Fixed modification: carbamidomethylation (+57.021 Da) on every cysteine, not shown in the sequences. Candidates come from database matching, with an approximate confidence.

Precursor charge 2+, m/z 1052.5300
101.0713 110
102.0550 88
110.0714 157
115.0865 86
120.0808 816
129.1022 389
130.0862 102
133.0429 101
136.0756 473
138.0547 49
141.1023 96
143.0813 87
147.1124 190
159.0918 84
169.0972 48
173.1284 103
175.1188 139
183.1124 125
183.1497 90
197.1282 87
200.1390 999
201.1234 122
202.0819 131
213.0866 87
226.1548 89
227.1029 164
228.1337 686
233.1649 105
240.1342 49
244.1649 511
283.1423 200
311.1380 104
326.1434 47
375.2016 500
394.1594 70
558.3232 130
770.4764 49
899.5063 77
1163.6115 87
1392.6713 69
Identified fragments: y1 at 147.1124, y2 at 244.1649, y5 at 558.3232, y7 at 770.4764, b2 at 228.1337, b3 at 375.2016, y1-H2O at 129.1022, y1-NH3 at 130.0862, y2-H2O at 226.1548, a2 at 200.1390, int. VT-CO at 173.1284, int. VT-H2O at 183.1124, int. VT at 201.1234, int. SN at 202.0819, int. FY-CO at 283.1423, int. FY at 311.1380, int. TYE at 394.1594, immonium E at 102.0550, immonium F at 120.0808, immonium C(cam) at 133.0429, immonium Y at 136.0756
Top candidate: NIFYSCGVTYEIVSNIPK (fairly high)
Mods: only the fixed ones; Theoretical neutral mass: 2103.0347 Da; Precursor mass error: +5.1 ppm; Bonds covered: 6 of 17; Protein: Kinesin-like protein KIF13A (KIF13A, Q9H1H9); Location: 1296-1313; Organism: Homo sapiens; Residues whose order the peaks leave open: N1-I2, Y4-E11, I12-V13, S14-I16

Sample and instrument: The sample was taken from Homo sapiens. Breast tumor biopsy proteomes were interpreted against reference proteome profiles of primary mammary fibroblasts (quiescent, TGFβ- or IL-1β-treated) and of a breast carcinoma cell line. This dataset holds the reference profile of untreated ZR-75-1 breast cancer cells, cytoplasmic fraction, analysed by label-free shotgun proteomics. The sample: strain: ZR-75-1; material: cultured breast cancer cells; health: breast carcinoma cell line; method: label-free LC-MS/MS, Q Exactive. Protease for the digest: trypsin. Acquired with HCD fragmentation.